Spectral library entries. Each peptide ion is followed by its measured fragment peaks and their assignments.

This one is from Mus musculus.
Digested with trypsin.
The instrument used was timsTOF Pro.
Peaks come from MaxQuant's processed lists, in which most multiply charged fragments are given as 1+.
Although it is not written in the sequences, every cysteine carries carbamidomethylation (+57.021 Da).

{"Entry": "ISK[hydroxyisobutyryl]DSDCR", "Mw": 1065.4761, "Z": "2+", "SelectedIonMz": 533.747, "peaks": [[205.097, 2], [332.166, 3], [333.189, 1], [335.146, 2, "y2"], [347.152, 1], [349.179, 1], [397.243, 7, "b3-H2O"], [415.257, 2, "b3"], [418.213, 1], [422.162, 2], [434.692, 2], [468.198, 1, "y7-H2O++"], [470.726, 1], [498.211, 2], [498.727, 2], [500.252, 2], [502.737, 2], [504.242, 2], [507.741, 1], [526.275, 3], [599.305, 2, "b5-H2O"], [607.197, 1], [652.238, 21, "y5"], [665.303, 2], [666.304, 2], [704.297, 1], [714.333, 1, "b6-H2O"], [733.346, 1], [736.342, 7], [835.412, 12], [848.356, 6, "y6-H2O"], [849.374, 3], [851.409, 1], [864.337, 1], [866.368, 16, "y6"], [895.445, 2], [953.397, 8, "y7"], [954.425, 2], [1048.473, 8], [1066.484, 100, "prec"]]}
Match confidence: good, 90%